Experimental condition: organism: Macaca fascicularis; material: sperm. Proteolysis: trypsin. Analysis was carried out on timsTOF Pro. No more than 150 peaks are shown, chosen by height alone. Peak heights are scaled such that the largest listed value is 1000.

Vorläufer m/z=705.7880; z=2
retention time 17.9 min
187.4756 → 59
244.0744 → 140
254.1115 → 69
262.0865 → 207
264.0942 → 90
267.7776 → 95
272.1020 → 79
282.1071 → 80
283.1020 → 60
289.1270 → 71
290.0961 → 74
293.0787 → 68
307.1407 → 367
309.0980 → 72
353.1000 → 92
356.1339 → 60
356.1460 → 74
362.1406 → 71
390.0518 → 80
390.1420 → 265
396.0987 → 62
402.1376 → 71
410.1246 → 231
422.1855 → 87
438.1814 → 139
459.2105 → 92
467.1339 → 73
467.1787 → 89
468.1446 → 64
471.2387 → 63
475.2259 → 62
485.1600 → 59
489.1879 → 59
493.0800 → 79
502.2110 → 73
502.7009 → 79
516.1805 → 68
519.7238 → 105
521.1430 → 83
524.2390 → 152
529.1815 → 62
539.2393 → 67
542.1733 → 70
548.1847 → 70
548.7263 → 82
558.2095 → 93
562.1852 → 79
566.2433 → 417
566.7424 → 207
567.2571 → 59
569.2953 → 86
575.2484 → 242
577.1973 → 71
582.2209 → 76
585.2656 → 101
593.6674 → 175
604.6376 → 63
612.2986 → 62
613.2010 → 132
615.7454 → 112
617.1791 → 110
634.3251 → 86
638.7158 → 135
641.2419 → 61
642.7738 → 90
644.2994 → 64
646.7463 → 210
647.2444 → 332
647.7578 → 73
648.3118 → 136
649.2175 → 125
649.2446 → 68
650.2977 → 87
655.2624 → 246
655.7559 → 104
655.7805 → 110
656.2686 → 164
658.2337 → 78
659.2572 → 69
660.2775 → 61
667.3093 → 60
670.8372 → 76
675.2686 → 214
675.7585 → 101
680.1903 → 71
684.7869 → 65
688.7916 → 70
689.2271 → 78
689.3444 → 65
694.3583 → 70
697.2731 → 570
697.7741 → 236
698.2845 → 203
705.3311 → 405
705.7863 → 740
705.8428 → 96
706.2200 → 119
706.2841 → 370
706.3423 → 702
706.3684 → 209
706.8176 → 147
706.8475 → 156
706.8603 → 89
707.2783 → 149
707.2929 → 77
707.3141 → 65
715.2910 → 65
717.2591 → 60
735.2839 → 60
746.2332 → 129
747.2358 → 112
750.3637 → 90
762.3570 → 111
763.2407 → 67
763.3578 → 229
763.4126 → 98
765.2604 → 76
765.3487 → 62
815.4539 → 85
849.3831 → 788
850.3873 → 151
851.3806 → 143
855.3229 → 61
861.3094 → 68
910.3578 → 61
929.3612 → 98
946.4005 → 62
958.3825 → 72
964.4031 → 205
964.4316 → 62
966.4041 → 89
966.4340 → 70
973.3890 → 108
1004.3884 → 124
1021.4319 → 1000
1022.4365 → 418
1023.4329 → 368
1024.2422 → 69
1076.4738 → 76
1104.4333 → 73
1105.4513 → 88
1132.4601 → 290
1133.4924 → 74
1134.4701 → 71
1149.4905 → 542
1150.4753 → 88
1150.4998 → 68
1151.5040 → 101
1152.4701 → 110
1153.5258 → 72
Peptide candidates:
1) TC[+57.0215]QGDSGGPLMC[+57.0215]K (99%)
Modified residues: carbamidomethylation on C2 and carbamidomethylation on C12
Precursor error: -8.7 ppm
Intensity explained: 47%
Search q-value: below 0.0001
Neutral mass: 1409.561 Da
Marked peaks:
* 244.0744 = b2-H2O
* 262.0865 = b2
* 307.1407 = y2
* 362.1406 = a3
* 390.1420 = b3
* 438.1814 = y3
* 502.2110 = y10-H2O²⁺
* 502.7009 = y10-NH3²⁺
* 562.1852 = b5
* 566.2433 = y11-H2O²⁺
* 566.7424 = y11-H2O²⁺ iso1
* 575.2484 = y11²⁺
* 646.7463 = y12-NH3²⁺
* 647.2444 = y12-NH3²⁺ iso1
* 648.3118 = y5
* 649.2175 = b6
* 655.2624 = y12²⁺
* 697.2731 = precursor-NH3²⁺
* 697.7741 = precursor-NH3²⁺ iso1
* 705.7863 = precursor²⁺
* 706.2841 = precursor²⁺ iso1
* 746.2332 = b8-NH3
* 747.2358 = b8-NH3 iso1
* 762.3570 = y7
* 849.3831 = y8
* 850.3873 = y8 iso1
* 946.4005 = y9-H2O
* 964.4031 = y9
* 973.3890 = b10
* 1021.4319 = y10
* 1022.4365 = y10 iso1
* 1023.4329 = y10 iso2
* 1104.4333 = b11
* 1132.4601 = y11-NH3
* 1149.4905 = y11
* 1150.4998 = y11 iso1